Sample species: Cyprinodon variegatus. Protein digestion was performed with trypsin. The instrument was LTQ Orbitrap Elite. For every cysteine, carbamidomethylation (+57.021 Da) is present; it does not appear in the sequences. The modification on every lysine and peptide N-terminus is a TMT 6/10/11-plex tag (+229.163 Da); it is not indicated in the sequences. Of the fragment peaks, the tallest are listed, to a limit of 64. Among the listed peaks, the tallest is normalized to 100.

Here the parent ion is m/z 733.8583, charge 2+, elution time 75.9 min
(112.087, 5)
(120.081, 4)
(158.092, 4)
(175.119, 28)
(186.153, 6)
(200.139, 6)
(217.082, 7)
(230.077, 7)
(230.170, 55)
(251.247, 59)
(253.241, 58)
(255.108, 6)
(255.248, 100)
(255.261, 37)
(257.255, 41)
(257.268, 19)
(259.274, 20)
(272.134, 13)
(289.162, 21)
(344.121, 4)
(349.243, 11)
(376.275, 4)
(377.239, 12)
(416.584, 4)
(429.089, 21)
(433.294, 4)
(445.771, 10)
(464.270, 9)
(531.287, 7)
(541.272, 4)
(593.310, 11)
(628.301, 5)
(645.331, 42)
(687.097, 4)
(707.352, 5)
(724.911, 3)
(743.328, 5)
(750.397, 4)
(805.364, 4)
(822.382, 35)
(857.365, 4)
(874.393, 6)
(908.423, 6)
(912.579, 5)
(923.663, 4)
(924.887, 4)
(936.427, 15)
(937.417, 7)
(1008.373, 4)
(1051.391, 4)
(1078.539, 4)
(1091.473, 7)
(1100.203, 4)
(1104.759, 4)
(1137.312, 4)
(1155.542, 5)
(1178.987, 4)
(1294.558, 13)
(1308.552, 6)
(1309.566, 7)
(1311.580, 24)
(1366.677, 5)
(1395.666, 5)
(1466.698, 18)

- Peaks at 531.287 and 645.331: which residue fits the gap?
  The peaks are 114.044 apart, matching asparagine (N) with residue mass 114.043.

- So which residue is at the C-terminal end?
  R (arginine).

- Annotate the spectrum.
  imm. R-NH3 112.09
imm. F 120.08
y1-NH3+ 158.09
y1+ 175.12
intact tag 230.17
y2-NH3+ 272.13
y2+ 289.16
int. NDN 344.12
a1+ 349.24
b1+ 377.24
b2+ 464.27
y4+ 531.29
b3+ 593.31
y5-NH3+ 628.30
y5+ 645.33
b4+ 707.35
y6-NH3+ 743.33
b5-NH3+ 805.36
b5+ 822.38
y7-NH3+ 857.37
y7+ 874.39
b6+ 936.43
parent+ 1466.70

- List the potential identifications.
  FSENDNLENR - 0.99

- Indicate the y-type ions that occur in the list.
  y1, y2, y4, y5 and y7.

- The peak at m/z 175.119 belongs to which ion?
  That's y1+ at m/z 175.119, in other words the last residue (R), charge 1+.